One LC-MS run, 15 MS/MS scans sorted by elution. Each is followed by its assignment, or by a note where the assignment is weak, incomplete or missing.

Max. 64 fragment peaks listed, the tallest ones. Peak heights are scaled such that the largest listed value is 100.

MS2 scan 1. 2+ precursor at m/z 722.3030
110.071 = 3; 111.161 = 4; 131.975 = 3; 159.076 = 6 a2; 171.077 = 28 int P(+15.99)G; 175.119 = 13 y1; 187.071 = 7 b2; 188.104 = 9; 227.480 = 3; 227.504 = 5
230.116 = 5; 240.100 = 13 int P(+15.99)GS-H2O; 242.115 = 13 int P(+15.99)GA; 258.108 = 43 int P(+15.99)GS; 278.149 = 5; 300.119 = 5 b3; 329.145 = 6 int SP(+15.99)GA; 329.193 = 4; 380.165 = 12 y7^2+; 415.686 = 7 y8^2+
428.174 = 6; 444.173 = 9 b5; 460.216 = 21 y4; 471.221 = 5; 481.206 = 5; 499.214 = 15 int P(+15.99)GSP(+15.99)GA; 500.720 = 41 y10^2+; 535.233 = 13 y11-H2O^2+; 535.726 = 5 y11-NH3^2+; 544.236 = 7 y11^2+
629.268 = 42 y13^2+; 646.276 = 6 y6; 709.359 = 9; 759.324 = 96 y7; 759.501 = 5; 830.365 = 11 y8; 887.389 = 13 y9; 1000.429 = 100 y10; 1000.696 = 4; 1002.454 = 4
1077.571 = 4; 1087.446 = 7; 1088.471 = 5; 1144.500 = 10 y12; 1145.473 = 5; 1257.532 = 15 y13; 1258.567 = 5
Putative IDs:
1) GEP(+15.99)GSP(+15.99)GAP(+15.99)GEP(+15.99)GDR (confidence 75%)

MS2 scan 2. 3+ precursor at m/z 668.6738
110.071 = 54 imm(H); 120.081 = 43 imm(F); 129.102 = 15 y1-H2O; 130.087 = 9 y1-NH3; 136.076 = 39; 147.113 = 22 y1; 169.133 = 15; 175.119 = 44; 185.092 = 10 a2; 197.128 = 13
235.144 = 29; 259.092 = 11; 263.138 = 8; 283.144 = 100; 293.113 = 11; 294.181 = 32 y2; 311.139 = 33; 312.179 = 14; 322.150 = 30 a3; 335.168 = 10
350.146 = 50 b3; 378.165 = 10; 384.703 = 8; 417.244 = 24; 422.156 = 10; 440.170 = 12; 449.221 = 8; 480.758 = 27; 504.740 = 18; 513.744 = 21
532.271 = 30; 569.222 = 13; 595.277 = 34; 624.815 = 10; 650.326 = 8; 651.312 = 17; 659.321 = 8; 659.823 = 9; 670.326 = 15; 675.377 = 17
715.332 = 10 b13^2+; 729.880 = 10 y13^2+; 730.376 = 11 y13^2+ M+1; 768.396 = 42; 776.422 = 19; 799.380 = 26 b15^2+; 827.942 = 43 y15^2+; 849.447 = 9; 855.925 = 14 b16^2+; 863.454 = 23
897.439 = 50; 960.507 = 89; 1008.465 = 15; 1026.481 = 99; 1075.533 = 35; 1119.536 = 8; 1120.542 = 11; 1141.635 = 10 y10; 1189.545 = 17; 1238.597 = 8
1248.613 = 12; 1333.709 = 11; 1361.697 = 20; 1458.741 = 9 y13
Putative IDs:
1) (+26.02)-EGHPVTSEPSRPEPAIFK (confidence 35%)

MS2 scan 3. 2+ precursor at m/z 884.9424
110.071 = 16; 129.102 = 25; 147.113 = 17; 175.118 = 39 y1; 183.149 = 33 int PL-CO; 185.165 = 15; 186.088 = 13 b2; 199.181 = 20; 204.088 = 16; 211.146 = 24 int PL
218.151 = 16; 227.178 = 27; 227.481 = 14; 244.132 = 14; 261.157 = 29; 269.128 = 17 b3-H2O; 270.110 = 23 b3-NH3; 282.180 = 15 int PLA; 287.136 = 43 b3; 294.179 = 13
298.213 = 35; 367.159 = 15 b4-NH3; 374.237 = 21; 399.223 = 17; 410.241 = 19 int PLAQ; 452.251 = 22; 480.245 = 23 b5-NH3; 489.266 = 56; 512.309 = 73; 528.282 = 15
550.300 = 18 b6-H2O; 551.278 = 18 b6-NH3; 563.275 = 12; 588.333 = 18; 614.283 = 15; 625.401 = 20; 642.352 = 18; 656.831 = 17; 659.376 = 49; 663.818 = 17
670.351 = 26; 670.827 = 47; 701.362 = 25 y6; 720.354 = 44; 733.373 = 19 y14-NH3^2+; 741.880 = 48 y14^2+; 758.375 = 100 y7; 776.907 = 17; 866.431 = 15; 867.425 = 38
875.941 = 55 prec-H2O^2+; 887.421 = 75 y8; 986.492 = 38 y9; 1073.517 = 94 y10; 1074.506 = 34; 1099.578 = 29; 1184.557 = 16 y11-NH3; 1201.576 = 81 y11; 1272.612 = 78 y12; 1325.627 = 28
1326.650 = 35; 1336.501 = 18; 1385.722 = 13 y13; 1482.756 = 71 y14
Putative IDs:
1) QGTPLAQSVEGPSENVR (confidence 99%)

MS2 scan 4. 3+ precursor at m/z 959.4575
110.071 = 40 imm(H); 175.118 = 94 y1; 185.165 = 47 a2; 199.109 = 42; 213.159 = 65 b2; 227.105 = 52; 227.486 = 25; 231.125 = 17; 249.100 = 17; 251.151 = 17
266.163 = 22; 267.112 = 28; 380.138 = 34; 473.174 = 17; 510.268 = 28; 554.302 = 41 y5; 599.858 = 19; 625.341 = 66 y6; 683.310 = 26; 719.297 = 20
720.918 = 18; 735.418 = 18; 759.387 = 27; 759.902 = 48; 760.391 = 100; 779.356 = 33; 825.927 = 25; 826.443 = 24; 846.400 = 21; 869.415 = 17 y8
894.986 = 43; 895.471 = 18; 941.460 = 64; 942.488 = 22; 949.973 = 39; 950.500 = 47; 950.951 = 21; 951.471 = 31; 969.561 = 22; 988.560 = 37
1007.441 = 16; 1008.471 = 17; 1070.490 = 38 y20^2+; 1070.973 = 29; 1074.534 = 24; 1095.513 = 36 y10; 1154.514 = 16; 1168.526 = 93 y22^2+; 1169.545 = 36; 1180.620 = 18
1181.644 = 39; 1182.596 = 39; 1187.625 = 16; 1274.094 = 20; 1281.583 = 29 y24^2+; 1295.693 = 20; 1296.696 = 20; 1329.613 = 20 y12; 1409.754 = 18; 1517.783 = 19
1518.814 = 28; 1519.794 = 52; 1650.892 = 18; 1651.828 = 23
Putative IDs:
1) VLTPEPVGANTQSHDFSPEEDAPPNAR at M+1 (confidence 90%)

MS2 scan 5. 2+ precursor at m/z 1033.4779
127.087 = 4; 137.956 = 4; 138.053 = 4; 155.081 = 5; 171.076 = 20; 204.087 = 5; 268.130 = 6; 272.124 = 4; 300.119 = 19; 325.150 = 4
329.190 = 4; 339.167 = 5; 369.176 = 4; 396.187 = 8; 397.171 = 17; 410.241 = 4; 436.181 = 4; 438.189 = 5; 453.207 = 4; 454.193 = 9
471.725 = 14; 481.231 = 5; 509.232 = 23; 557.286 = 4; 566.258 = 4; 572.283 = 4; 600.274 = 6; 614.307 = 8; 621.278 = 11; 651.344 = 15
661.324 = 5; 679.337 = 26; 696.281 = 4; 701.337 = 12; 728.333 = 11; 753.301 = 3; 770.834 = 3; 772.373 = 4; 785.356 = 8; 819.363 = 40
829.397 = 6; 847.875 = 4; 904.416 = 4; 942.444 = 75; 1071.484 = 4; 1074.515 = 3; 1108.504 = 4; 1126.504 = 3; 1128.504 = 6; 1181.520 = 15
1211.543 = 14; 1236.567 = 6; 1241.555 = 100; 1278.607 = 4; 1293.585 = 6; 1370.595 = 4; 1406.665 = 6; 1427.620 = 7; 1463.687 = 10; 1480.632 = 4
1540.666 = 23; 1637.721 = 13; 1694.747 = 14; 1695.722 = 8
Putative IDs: unassigned

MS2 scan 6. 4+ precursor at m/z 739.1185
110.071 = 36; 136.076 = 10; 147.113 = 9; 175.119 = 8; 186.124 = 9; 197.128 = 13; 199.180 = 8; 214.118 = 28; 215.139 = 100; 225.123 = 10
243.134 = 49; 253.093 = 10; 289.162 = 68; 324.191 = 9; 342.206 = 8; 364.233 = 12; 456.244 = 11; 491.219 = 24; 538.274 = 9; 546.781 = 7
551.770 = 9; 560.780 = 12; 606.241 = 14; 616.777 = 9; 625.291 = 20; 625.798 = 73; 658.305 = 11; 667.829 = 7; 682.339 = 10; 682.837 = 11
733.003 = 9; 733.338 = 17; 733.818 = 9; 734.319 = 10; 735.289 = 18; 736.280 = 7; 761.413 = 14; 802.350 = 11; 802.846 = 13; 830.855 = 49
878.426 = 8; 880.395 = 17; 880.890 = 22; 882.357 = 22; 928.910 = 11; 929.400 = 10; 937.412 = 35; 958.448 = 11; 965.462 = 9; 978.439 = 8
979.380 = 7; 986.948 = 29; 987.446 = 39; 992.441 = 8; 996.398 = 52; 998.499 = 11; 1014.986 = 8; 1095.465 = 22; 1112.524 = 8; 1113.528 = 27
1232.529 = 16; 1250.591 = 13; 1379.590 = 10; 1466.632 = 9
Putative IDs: unknown

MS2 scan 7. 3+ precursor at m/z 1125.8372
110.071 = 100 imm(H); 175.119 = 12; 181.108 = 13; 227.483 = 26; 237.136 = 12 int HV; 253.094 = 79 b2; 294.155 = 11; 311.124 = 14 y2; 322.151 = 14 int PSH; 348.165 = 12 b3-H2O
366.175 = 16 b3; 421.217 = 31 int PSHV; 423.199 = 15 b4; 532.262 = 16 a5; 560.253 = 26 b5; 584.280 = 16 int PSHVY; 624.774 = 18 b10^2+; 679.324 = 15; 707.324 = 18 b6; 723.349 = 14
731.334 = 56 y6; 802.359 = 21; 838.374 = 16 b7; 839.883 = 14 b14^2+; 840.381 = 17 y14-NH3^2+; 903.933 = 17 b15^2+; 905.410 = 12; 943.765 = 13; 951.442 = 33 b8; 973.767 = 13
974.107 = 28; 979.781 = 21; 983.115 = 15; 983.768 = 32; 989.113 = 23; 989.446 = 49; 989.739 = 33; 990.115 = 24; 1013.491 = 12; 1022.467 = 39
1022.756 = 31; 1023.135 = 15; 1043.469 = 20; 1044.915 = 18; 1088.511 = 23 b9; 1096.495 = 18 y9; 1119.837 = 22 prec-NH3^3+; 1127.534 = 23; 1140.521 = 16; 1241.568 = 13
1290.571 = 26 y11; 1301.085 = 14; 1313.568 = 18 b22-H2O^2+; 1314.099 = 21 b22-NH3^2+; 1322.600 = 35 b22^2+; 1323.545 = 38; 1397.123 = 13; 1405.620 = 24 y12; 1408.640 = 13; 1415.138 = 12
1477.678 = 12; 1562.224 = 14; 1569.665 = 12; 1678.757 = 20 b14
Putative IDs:
1) HDLGHFMLHC(+57.02)LTTDKYDGHTTYPSHVYE at M+1 (confidence 99%)

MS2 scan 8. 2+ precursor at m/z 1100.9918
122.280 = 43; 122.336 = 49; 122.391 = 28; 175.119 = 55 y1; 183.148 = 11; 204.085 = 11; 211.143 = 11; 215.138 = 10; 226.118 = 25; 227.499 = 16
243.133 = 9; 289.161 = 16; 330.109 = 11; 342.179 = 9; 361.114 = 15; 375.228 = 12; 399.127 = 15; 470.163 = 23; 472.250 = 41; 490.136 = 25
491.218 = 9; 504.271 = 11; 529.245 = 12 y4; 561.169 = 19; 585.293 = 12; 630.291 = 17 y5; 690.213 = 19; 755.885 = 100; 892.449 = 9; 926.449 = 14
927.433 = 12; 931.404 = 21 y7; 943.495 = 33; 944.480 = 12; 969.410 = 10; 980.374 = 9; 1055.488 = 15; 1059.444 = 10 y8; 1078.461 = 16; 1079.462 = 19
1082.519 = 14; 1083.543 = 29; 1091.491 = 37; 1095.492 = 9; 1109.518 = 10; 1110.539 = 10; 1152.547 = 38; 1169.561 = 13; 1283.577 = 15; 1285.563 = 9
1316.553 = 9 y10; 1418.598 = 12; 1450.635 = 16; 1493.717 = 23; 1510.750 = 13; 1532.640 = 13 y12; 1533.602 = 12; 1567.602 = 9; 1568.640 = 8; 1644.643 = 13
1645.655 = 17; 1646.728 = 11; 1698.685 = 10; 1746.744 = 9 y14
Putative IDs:
1) LDPQ(+0.98)TLDTEQQWDTPC(+57.02)PR (confidence 50%)
2) LDPQTLDTEQ(+0.98)QWDTPC(+57.02)PR (confidence 10%)
3) LDPQTLDTEQQWDTPC(+57.02)PR at M+1 (confidence 10%)

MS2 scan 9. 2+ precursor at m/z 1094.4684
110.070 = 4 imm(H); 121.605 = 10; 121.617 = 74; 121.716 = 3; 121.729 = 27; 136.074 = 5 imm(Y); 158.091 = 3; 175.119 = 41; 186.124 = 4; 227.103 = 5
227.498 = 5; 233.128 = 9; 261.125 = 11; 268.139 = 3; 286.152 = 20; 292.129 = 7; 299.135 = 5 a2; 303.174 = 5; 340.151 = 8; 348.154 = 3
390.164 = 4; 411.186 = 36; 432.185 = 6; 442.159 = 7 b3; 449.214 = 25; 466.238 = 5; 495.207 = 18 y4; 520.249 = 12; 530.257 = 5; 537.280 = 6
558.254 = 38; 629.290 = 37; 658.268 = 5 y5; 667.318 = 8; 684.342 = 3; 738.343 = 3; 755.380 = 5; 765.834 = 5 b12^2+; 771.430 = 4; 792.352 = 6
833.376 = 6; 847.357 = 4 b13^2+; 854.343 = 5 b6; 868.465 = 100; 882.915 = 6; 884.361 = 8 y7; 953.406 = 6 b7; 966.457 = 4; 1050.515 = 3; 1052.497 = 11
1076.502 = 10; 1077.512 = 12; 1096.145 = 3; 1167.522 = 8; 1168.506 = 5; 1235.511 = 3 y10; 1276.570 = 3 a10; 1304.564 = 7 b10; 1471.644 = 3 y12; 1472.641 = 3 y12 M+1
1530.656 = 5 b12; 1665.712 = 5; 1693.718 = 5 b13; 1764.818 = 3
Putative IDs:
1) YYDFQHVVDHPEYPYSE (confidence 95%)

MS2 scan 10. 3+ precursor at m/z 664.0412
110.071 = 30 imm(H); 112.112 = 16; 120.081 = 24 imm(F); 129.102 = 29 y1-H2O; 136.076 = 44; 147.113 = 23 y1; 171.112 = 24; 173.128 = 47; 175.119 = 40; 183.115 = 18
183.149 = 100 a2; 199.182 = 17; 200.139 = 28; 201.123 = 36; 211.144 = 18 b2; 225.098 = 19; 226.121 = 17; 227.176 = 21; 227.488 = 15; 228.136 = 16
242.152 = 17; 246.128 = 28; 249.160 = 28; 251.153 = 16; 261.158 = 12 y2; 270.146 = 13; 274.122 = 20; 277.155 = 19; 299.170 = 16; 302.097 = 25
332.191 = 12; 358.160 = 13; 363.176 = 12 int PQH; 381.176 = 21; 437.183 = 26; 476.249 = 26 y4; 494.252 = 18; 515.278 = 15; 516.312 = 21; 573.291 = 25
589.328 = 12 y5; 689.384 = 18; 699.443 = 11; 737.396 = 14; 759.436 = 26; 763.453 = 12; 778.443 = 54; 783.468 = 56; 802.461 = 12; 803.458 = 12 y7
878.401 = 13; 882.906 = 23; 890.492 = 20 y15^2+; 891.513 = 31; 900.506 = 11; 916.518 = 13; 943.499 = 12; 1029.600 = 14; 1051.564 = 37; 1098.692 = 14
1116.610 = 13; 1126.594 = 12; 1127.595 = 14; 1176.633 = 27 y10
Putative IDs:
1) (+26.02)-ALPQHLKPFETLLSQNK (confidence 35%)

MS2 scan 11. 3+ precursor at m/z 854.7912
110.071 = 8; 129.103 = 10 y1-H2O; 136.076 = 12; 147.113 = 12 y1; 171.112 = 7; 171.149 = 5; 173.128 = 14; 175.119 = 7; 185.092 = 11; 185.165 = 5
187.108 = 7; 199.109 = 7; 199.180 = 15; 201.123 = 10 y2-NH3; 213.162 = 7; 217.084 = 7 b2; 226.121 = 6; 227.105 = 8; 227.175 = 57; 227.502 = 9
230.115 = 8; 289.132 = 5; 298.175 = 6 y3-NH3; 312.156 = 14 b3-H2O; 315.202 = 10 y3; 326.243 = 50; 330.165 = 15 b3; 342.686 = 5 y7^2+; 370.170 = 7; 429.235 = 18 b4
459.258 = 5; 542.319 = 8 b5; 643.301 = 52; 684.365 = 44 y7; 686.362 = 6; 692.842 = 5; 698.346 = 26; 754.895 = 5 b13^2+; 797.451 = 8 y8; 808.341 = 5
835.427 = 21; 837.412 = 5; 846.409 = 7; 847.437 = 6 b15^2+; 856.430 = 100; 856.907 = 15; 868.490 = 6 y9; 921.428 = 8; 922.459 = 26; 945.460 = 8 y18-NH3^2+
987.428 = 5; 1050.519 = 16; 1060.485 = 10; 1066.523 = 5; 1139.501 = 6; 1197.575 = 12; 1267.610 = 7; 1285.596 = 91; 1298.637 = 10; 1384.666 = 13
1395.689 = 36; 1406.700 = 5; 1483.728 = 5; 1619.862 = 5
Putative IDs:
1) DTIVLLC(+57.02)KPEPELNAAIPSANPAK at M+1 (confidence 85%)

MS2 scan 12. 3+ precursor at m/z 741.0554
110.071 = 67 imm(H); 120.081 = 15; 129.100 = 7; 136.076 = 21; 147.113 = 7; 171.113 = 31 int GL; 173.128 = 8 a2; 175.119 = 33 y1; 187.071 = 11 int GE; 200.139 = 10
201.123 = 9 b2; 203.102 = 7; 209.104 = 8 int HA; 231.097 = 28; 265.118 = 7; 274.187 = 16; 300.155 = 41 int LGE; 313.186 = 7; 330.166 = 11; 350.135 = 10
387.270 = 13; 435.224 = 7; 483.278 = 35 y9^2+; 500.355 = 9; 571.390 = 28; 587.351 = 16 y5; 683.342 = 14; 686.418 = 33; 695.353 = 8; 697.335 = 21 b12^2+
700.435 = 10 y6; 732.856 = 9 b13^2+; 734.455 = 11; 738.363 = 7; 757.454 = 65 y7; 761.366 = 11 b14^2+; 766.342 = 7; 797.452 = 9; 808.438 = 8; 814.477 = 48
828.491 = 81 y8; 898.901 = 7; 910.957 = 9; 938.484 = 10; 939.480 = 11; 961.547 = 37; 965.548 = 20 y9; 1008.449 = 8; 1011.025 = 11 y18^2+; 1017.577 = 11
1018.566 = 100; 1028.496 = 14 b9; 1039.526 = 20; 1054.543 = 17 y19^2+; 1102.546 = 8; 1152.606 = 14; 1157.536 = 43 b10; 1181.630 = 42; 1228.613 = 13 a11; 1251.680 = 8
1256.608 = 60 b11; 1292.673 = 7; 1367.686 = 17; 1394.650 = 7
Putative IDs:
1) LSAEQLRDDEVHAGLGELLR (confidence 99%)

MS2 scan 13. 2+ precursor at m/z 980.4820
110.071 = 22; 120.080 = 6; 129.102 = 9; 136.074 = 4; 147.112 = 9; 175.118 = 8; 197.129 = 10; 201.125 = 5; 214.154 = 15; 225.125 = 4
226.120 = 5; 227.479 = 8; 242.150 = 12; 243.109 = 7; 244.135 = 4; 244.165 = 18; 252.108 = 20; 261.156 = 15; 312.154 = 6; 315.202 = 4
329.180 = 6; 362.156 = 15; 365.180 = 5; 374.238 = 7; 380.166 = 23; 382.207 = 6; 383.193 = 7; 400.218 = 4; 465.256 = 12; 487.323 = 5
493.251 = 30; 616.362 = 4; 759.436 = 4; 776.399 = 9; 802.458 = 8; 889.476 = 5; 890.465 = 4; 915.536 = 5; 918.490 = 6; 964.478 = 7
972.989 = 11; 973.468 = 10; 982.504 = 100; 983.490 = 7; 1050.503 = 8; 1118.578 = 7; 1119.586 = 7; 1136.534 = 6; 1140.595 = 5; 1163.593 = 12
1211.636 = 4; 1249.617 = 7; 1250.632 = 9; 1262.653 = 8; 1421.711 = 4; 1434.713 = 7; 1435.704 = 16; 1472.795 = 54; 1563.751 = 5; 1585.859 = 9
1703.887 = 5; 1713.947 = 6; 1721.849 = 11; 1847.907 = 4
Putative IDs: unknown

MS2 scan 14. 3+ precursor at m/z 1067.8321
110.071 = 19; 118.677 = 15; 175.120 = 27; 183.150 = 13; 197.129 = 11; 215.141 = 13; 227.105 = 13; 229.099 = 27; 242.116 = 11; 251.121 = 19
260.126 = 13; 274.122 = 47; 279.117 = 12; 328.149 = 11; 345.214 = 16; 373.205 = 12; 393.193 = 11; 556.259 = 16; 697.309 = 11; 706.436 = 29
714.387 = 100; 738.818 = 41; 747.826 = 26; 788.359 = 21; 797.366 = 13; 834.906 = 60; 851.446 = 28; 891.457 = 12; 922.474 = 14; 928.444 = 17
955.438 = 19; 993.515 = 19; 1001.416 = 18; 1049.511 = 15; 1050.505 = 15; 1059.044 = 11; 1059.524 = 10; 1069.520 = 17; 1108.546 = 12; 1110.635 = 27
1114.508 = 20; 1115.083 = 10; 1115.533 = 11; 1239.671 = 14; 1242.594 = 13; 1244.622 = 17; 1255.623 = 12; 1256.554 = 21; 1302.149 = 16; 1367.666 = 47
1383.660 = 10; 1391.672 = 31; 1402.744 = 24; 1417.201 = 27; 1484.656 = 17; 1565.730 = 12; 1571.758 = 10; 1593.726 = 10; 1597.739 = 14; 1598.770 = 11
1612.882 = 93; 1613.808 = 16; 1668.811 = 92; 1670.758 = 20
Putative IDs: unidentified

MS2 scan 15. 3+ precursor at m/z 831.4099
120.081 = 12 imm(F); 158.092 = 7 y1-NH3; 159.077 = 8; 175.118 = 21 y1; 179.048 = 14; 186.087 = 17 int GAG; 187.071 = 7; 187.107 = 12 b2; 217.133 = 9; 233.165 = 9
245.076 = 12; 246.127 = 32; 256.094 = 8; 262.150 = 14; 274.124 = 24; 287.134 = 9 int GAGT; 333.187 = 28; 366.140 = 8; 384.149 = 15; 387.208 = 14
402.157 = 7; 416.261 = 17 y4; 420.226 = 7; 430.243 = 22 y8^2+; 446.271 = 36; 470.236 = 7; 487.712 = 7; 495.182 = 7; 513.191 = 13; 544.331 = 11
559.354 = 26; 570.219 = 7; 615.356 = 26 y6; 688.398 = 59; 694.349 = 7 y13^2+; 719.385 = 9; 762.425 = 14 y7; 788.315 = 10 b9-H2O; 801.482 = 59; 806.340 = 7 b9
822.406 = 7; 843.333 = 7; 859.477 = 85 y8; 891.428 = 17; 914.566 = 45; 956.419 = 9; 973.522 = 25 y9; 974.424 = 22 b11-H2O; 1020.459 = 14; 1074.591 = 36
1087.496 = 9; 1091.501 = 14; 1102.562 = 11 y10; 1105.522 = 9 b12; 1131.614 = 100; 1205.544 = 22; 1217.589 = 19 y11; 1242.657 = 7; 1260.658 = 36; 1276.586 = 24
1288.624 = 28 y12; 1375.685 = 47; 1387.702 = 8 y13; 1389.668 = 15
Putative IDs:
1) VSN(+0.98)GAGTMSVSLVADENPFAQGALR (confidence 85%)

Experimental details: This sample is of Bos taurus origin. Sample details: strain: Holstein; material: rumen epithelium. The digest was prepared with trypsin. Fragmentation: HCD; instrument: Q Exactive HF.